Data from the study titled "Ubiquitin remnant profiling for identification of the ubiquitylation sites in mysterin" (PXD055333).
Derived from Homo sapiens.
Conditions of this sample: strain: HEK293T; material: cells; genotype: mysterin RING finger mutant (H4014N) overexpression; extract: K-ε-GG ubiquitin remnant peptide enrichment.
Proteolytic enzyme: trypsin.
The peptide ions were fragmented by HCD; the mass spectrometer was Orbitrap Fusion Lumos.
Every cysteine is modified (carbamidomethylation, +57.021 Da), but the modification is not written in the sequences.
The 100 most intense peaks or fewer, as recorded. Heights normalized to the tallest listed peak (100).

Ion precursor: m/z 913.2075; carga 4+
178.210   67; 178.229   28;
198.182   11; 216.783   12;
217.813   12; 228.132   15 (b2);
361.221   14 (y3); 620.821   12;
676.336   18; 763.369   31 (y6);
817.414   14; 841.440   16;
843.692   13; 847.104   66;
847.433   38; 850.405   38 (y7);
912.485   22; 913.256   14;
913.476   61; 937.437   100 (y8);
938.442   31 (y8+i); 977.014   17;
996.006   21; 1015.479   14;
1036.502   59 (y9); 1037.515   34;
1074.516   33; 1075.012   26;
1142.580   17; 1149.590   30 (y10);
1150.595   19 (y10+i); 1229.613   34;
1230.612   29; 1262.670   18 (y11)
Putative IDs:
1. LNQPPEDGISSVK[GG]FSPNTSQFLLVSSWDTSVR, strong
PTMs: a diglycine remnant of ubiquitin on K13
Elemental formula: C161H249N43O54
Calculated monoisotopic mass: 3648.8060 Da
Mass error: -1.4 ppm
Intensity explained: 36%
Bond coverage: 8 of 31
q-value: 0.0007
Protein: Mitotic checkpoint protein BUB3 (BUB3, O43684)
Protein positions: 9-40
Measured neutral mass: 3648.801 Da
Stretches of unproven order: L1-N2, Q3-F21, W27-T29, S30-R32